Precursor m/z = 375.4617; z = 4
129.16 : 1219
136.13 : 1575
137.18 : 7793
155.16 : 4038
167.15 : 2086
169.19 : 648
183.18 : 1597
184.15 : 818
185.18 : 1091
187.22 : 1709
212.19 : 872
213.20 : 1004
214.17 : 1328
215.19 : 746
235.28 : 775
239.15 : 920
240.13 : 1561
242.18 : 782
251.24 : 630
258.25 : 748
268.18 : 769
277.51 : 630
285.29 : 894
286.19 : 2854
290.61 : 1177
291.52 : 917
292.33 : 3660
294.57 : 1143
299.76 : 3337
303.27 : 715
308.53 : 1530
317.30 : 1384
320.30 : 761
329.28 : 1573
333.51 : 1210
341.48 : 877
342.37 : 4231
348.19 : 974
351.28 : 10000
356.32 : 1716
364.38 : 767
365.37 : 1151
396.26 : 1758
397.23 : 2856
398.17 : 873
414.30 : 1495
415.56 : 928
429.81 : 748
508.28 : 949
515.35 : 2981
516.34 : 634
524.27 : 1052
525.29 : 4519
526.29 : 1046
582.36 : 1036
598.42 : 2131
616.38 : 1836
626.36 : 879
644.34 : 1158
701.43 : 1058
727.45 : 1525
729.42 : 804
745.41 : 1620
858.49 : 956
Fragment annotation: {"137.18": "y1-H2O", "155.16": "y1", "258.25": "b4^2+", "268.18": "y2-H2O", "286.19": "y2", "303.27": "b2", "365.37": "b6^2+", "396.26": "y3-H2O", "397.23": "y3-NH3", "398.17": "y3-NH3 13C", "414.30": "y3", "429.81": "b7^2+", "515.35": "b4", "516.34": "b4 13C", "524.27": "y4-H2O", "525.29": "y4-NH3", "526.29": "y4-NH3 13C", "598.42": "b5-H2O or b10-H2O^2+", "616.38": "b5", "729.42": "b6", "858.49": "b7"}
Candidate: R(+10.01)K(+8.01)PDTIEVQQMK(+8.01) [99%]
Mass error: -0.4 ppm | Neutral mass: 1497.818 Da | Residues whose order the peaks leave open: R1-K2, P3-D4, V8-Q9

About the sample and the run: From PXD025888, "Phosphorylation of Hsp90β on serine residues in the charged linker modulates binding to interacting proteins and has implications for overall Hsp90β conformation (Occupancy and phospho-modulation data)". The biological source of the sample is Homo sapiens. Measured on Orbitrap Fusion. Fragments were measured at unit resolution, so match them within 0.5 m/z.